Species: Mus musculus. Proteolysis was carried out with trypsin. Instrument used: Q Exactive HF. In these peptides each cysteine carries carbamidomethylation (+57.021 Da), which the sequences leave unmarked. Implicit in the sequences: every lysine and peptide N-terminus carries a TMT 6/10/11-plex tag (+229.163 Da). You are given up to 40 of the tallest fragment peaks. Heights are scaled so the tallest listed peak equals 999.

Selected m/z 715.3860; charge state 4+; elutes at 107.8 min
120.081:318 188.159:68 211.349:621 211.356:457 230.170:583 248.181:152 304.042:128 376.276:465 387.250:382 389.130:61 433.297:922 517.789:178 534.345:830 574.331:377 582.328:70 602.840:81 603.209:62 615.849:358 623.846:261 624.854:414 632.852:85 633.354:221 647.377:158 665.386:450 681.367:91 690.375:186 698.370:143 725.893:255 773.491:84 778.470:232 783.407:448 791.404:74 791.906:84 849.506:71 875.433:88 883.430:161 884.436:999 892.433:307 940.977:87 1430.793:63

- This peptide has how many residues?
  20 amino acid residues.

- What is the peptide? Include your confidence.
  KADCTITM[+15.9949]ADSDLLALMTGK (prob. 0.98)

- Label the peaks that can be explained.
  {"cleaved tag": 230.170, "y1": 376.276, "b3(2+)": 387.250, "internal ADSD": 389.130, "y2": 433.297, "b5(2+)": 517.789, "y3": 534.345, "b6(2+)": 574.331, "b7-H2O(2+)": 615.849, "b7(2+)": 624.854, "y4-H2O": 647.377, "y4": 665.386, "b8(2+)": 698.370, "b3": 773.491, "y5": 778.470, "b10(2+)": 791.404, "b10(2+) M+1": 791.906, "y6": 849.506, "b12-H2O(2+)": 883.430, "b12(2+)": 892.433}

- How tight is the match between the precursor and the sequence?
  The calculated m/z is 715.3875, so the error is -2.1 ppm.

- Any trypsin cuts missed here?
  The peptide has 1, after K1.

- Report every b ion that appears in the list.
  b3, b5, b6, b7, b8, b10 and b12.